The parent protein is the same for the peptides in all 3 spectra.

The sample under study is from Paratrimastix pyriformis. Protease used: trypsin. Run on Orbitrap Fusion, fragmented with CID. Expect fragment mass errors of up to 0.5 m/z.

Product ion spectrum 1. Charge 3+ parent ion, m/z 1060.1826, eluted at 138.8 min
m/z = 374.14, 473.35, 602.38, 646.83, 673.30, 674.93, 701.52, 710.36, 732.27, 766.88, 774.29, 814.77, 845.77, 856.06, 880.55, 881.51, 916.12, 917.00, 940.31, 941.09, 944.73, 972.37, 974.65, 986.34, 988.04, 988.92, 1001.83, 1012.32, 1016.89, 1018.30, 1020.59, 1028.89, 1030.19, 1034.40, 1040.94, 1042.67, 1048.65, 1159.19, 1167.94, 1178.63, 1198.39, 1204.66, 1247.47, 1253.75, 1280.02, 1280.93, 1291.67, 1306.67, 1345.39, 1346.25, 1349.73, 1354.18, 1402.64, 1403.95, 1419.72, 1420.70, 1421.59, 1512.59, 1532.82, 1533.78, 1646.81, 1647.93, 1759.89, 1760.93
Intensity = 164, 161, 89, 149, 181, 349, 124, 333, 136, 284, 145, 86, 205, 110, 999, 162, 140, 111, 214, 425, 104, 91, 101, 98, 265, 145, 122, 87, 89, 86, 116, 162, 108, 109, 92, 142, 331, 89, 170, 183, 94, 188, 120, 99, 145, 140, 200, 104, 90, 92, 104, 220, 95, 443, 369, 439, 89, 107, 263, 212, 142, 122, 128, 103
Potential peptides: {"(tmt)-GAC(cam)TLNNSMLGAININTC(cam)QAATAEVFAH": "99%"}
Fragment matches: y3 (374.14), y4 (473.35), y5 (602.38), y6 (673.30), b11(2+) (674.93), y13(2+) or b12(2+) (710.36), y16(2+) or b15(2+) (880.55), y17(2+) (916.12), y18(2+) (944.73), b17(2+) (988.04), b20(2+) (1167.94), b9 (1178.63), y11 (1204.66), b22(2+) (1253.75), b10 (1291.67), y13 or b12 (1419.72), b27(2+) (1512.59), y14 or b13 (1532.82), y15 or b14 (1646.81), y16 or b15 (1759.89)

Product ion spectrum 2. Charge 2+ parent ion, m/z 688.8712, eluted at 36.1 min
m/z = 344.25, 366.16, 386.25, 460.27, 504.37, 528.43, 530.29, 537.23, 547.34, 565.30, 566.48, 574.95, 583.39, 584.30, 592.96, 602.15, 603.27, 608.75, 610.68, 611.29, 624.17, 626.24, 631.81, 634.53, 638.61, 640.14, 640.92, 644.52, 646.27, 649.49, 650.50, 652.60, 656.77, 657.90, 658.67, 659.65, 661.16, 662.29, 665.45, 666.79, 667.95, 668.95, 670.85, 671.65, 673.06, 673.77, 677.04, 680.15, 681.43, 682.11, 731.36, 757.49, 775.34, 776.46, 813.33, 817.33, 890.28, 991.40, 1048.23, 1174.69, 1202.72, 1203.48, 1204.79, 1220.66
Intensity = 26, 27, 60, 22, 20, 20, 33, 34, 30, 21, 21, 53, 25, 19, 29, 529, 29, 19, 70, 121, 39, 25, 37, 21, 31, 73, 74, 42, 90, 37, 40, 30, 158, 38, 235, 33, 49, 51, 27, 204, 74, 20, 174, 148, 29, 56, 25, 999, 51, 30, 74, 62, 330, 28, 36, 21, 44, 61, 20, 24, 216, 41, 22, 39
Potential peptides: {"(tmt)-RTDEVSGVER": "99%"}
Fragment matches: b1 (386.25), y4 (460.27), y5-17 (530.29), b3-18 (584.30), b3 (602.15), b3+i (603.27), y6 (646.27), precursor-18(2+) (680.15), b4 (731.36), y7 (775.34), y7+i (776.46), b5-17 (813.33), y8 (890.28), y9 (991.40), b9 (1202.72)

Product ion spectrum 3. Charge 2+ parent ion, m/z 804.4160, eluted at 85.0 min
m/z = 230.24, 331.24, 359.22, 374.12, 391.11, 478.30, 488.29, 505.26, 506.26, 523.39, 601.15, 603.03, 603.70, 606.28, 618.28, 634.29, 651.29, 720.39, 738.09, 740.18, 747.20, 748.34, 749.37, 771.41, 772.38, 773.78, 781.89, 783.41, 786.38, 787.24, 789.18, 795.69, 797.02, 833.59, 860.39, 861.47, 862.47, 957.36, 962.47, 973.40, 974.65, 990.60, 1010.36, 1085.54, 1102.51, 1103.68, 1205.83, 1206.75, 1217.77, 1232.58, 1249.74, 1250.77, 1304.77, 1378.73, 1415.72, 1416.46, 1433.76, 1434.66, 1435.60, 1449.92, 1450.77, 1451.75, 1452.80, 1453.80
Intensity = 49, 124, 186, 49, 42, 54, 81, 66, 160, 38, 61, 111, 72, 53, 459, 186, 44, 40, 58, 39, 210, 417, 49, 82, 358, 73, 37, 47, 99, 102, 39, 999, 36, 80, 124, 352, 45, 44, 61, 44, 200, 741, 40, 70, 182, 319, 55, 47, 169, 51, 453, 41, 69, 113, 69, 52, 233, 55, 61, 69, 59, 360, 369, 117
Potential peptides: {"(tmt)-EFQNIELNSER": "99%"}
Fragment matches: a1 (331.24), b1 (359.22), y3 (391.11), a2 (478.30), b2-18 or y4-17 (488.29), y4 (505.26), b2 (506.26), a3 (606.28), y5 (618.28), b3 (634.29), a4 (720.39), y6 (747.20), b4 (748.34), b4+i (749.37), precursor-18(2+) (795.69), y7 (860.39), b5 (861.47), b5+i (862.47), y8-17 (957.36), a6 (962.47), b6-17 (973.40), y8 (974.65), b6 (990.60), y9 (1102.51), b7 (1103.68), b8 (1217.77), y10-17 (1232.58), y10 (1249.74), y10+i (1250.77), b9 (1304.77), b10-18 (1415.72), b10 (1433.76), b10+i (1434.66)

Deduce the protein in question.
dihydropyrimidine dehydrogenase (NADP(+)) (PAPYR_2780, A0ABQ8UP25).

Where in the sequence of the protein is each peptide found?
RTDEVSGVER (46-55), GACTLNNSMLGAININTCQAATAEVFAH (137-164), EFQNIELNSER (590-600).

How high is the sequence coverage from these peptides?
Coverage 5% (49/1051 residues).